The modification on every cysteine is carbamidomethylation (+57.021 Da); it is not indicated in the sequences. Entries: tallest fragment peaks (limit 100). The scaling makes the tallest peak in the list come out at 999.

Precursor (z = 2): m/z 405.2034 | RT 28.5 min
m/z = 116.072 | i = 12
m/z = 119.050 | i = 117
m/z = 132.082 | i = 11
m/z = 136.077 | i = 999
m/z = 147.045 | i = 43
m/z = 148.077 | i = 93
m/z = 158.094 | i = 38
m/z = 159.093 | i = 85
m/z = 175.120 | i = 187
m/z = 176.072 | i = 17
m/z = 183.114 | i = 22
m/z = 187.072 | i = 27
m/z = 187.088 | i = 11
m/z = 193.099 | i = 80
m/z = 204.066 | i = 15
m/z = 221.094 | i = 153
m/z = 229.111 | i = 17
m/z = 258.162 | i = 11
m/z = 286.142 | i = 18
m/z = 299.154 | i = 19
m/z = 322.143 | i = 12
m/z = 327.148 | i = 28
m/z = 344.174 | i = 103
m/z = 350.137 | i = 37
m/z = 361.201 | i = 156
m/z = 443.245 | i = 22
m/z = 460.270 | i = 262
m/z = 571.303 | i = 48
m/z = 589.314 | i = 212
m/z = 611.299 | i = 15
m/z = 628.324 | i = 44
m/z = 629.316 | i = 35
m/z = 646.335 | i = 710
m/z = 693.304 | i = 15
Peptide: YGEVWR (0.99)
Modified residues: none
Annotation: 175.120 y1, 361.201 y2, 460.270 y3, 589.314 y4, 646.335 y5, 221.094 b2, 350.137 b3, 158.094 y1-NH3, 344.174 y2-NH3, 443.245 y3-NH3, 571.303 y4-H2O, 628.324 y5-H2O, 193.099 a2, 322.143 a3, 187.072 int(GE), 286.142 int(GEV), 136.077 Imm-Y, 159.093 Imm-W

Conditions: The sample derives from Homo sapiens. Proteolysis was carried out with trypsin. Ions fragmented via HCD.